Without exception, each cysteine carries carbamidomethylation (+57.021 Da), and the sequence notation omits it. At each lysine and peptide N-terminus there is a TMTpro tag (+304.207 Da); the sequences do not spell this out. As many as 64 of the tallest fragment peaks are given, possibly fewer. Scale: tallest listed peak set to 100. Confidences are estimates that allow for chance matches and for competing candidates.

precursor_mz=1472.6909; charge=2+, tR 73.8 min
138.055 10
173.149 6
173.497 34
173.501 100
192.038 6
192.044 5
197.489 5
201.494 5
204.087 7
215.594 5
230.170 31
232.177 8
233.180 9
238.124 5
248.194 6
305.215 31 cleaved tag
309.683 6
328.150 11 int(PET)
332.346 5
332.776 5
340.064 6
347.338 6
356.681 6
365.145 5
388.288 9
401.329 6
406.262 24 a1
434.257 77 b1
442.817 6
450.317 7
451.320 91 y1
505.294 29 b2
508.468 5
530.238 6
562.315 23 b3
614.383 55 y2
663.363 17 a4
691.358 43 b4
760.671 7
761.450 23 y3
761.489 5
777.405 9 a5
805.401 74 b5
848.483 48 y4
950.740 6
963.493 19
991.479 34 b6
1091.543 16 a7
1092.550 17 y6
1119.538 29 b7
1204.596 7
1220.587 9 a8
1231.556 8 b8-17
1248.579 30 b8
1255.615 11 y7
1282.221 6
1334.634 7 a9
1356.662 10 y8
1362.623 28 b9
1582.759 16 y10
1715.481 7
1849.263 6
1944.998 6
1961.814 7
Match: EAGENWQENPETYEDSFYK - 99%
Mods: only the fixed ones | Theoretical neutral mass: 2943.3696 Da | Mass error: -0.8 ppm | Bonds covered: 16 of 18 | Neutral mass: 2943.367 Da

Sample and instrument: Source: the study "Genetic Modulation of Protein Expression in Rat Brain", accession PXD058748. Taxon: Rattus norvegicus. Experimental condition: material: whole brain. Protein cleavage by trypsin. Mass spectrometer Orbitrap Fusion, fragmentation HCD.